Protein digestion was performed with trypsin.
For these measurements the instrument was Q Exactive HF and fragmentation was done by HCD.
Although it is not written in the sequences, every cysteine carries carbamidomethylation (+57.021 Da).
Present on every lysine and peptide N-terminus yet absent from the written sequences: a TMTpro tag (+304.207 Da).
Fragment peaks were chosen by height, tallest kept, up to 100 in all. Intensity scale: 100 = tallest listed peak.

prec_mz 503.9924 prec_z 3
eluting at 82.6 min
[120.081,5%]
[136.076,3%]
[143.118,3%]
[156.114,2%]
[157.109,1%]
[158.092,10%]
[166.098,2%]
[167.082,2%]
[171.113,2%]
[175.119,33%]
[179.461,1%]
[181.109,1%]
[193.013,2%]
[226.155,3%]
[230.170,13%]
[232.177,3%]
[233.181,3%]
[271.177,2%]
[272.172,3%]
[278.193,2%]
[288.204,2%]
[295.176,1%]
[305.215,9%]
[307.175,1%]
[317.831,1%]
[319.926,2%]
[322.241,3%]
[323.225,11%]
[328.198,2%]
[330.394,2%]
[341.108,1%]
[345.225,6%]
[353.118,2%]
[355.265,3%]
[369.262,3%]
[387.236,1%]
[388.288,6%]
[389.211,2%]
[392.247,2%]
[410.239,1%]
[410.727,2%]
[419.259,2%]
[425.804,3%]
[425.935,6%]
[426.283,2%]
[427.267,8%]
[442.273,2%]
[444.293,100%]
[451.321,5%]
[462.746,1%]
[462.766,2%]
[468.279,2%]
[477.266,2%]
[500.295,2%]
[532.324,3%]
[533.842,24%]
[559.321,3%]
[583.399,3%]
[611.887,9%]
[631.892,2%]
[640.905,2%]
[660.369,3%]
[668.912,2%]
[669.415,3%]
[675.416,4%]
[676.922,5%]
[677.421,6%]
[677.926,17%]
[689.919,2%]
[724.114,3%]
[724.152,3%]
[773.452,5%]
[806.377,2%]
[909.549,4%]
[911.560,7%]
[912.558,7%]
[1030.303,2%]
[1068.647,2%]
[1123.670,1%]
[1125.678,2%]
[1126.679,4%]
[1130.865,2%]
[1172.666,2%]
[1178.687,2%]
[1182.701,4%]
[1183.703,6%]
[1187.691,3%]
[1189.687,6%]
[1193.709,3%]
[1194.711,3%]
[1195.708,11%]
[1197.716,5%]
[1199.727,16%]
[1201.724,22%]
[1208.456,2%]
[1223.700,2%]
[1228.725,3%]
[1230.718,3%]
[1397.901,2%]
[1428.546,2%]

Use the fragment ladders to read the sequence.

The neutral mass is 1508.955 Da for the 3+ precursor at m/z 503.9924.

y fragments, read from the C-terminus, starting with one water and one proton (19.018):
y1 175.119: +156.101 = R
y2 288.204: +113.085 = L/I
y3 345.225: +57.021 = G
y4 444.293: +99.068 = V
y5 559.321: +115.028 = D
y6 660.369: +101.048 = T
y7 773.452: +113.083 = L/I
Interval from the last y ion to the full peptide (MH+): 736.51 = K(+304.21) with the terminal +304.21

The match is KLTDVGIR (calculated mass 1508.954 Da). The masses do not tell L from I, so that choice is not read from the ladders.

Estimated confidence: 99%
Fragment matches: int GI-CO 143.118, y1-H2O 157.109, y1-NH3 158.092, int GI 171.113, y1 175.119, y2-NH3 271.177, y2 288.204, whole tag 305.215, y3-NH3 328.198, y3 345.225, b1^2 369.262, b2^2 425.804, y4-H2O 426.283, y4-NH3 427.267, y4 444.293, b4^2 533.842, y5 559.321, b6^2 611.887, y6 660.369, y7 773.452